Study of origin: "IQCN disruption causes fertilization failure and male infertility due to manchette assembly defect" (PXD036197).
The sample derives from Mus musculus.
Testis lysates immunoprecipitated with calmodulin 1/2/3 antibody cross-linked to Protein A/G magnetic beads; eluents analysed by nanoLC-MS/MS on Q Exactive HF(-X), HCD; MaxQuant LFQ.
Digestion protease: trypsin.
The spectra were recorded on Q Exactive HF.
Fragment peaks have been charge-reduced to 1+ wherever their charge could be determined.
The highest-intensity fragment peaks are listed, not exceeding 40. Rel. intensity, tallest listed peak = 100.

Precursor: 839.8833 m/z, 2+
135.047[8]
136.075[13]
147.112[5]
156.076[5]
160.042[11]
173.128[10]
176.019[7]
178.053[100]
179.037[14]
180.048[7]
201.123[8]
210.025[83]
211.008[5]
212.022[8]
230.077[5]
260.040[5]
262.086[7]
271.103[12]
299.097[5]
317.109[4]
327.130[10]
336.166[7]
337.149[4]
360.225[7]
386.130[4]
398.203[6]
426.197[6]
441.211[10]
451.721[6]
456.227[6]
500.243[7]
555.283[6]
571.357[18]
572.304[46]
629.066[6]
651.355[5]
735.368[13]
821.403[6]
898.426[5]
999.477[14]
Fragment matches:
m/z 136.075: Y immonium
m/z 147.112: y1
m/z 173.128: a2
m/z 201.123: b2
m/z 230.077: int DGG
m/z 317.109: int SDGG
m/z 327.130: int PDN
m/z 360.225: y3
m/z 426.197: int PDNV
m/z 441.211: y7-NH3²⁺
m/z 500.243: y8²⁺
m/z 555.283: y5-NH3
m/z 572.304: y5
m/z 735.368: y6
m/z 898.426: y7
m/z 999.477: y8
Proposed sequence: ISDGGSYTYYPDNVK
Match probability: 99%
Mass error: -0.1 ppm
Intensity explained: 33%
Bonds covered: 7 of 14
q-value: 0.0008
Precursor neutral mass: 1677.752 Da
Order taken from the database: I1-S2, D3-Y7, P11-D12, N13-V14